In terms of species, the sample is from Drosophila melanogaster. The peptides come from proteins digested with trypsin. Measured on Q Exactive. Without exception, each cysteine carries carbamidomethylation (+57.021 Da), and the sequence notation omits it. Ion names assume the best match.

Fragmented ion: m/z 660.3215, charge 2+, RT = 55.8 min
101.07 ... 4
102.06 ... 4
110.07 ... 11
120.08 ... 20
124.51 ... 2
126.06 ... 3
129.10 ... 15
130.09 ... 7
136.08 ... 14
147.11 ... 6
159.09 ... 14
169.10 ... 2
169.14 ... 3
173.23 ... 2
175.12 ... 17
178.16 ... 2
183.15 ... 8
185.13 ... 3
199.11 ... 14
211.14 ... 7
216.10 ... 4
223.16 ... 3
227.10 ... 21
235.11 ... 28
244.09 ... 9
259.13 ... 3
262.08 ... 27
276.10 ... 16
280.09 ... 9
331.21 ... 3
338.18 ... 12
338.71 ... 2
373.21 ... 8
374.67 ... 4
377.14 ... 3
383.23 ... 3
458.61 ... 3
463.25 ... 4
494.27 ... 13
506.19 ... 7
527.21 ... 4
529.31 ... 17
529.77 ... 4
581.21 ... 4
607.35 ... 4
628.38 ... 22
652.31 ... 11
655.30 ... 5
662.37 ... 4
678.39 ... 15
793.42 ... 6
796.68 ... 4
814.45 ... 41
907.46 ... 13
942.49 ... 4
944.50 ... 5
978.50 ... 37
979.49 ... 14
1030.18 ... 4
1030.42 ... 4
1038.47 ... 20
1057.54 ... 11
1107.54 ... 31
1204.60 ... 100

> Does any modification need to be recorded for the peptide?
No, nothing to report.

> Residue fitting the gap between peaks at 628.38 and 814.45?
The interval measures 186.07 and matches tryptophan (W), residue mass 186.08.

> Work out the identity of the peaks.
m/z 147.11: y1 +K
m/z 373.21: y3 +PE
m/z 529.31: y4 +R
m/z 628.38: y5 +V
m/z 814.45: y6 +W
m/z 1057.54: y8 +NE
m/z 1204.60: y9 +F
m/z 377.14: b3 +DFN
m/z 506.19: b4 +E
m/z 129.10: y1-H2O
m/z 130.09: y1-NH3
m/z 259.13: y2-NH3
m/z 463.25: y7-H2O++
m/z 235.11: a2
m/z 199.11: internal PE-CO
m/z 227.10: internal PE
m/z 244.09: internal NE
m/z 102.06: immonium E
m/z 120.08: immonium F
m/z 159.09: immonium W

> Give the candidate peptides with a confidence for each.
DFNEWVRPEK 99%

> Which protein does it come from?
fumarate hydratase (Fum3, Q9VTI5), residues 456 to 465.

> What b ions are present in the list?
b3 and b4.

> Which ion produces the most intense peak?
m/z 1204.60 is y9: the last 9 residues (FNEWVRPEK), charge 1+.